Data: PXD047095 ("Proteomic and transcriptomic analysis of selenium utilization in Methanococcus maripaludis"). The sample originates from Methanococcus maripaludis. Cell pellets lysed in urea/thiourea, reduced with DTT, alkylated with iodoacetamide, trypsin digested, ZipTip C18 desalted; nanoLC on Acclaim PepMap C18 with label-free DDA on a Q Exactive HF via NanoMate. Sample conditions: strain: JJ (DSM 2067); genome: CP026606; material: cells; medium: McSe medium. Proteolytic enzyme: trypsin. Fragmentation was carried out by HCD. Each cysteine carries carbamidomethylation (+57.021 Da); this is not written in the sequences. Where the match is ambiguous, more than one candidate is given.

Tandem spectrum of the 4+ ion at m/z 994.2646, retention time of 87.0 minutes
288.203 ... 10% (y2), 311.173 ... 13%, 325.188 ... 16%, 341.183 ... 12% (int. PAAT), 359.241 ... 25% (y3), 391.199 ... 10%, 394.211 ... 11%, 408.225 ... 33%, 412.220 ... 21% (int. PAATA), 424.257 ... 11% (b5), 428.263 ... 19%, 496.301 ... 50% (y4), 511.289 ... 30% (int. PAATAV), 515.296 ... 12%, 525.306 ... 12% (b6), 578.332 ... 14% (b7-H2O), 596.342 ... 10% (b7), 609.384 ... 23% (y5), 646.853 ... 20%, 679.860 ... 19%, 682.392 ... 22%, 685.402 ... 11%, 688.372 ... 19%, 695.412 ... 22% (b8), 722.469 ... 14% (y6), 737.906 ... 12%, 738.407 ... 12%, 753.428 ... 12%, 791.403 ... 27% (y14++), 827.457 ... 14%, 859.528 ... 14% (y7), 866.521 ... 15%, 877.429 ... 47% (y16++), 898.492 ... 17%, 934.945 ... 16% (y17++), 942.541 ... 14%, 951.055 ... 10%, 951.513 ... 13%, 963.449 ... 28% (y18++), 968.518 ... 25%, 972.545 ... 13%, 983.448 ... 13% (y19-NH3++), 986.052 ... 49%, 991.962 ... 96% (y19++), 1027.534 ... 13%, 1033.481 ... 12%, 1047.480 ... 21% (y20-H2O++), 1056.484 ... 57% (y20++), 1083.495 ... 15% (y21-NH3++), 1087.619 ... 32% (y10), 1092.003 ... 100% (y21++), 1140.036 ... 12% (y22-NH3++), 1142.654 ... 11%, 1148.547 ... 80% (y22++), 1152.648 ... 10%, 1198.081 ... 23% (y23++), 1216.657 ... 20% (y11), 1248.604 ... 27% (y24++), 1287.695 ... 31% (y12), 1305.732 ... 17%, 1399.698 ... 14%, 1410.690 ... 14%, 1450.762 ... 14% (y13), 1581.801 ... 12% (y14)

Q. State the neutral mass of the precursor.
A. Neutral mass: 3973.029 Da; formula: (m/z − 1.00728) × 4.

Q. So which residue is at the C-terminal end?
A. That is arginine (R).

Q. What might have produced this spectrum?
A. AIPAATAVKTTNPELTVIAEGGDGDMYAEGGNHLIHAIR (almost certain)